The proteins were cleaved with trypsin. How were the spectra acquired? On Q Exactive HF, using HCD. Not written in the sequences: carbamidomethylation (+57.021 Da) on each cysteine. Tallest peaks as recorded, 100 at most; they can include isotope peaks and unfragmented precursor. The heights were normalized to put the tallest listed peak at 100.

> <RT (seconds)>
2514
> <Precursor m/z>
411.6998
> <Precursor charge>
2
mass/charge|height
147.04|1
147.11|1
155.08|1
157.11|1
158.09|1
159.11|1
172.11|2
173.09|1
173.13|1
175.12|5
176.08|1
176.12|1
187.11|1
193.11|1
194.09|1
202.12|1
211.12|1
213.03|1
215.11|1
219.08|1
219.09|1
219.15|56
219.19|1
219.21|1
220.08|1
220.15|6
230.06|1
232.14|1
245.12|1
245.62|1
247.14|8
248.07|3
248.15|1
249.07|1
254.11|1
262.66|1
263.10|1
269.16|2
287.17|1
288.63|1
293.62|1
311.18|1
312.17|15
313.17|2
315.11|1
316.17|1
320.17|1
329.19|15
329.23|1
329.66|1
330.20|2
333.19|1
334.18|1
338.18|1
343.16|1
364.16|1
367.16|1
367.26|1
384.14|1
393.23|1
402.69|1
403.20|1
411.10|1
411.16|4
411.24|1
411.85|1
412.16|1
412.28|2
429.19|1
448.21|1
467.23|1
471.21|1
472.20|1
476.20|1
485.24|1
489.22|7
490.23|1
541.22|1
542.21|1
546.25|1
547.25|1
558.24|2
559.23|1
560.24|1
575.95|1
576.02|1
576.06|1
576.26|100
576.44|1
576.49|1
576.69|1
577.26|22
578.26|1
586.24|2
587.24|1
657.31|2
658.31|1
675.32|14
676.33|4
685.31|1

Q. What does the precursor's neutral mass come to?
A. Multiplying (m/z − 1.00728) by 2 gives a neutral mass of 821.385 Da.

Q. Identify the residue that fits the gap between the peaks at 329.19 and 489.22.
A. The match is cysteine (C) with carbamidomethylation: gap 160.03, residue mass 160.03.

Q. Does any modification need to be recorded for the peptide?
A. None.

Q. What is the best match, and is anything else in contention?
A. FVSCPGR [99%]

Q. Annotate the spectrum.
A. 155.08 -> int(PG); 157.11 -> y1-H2O; 158.09 -> y1-NH3; 159.11 -> int(VS-CO); 175.12 -> y1; 176.12 -> y1 isotope; 187.11 -> int(VS); 215.11 -> y2-NH3; 219.15 -> a2; 220.08 -> int(SC-CO); 230.06 -> int(SC-H2O); 232.14 -> y2; 245.12 -> y4++; 245.62 -> y4++ isotope; 247.14 -> b2; 248.07 -> int(SC); 248.15 -> b2 isotope; 249.07 -> int(SC) isotope; 288.63 -> y5++; 311.18 -> y3-H2O; 312.17 -> y3-NH3; 313.17 -> y3-NH3 isotope; 315.11 -> int(CPG); 316.17 -> b3-H2O; 329.19 -> y3; 330.20 -> y3 isotope; 334.18 -> b3; 402.69 -> prec-H2O++; 403.20 -> prec-H2O++ isotope; 471.21 -> y4-H2O; 472.20 -> y4-NH3; 476.20 -> b4-H2O; 489.22 -> y4; 490.23 -> y4 isotope; 558.24 -> y5-H2O; 559.23 -> y5-NH3; 560.24 -> y5-NH3 isotope; 576.26 -> y5; 657.31 -> y6-H2O; 658.31 -> y6-H2O isotope; 675.32 -> y6; 676.33 -> y6 isotope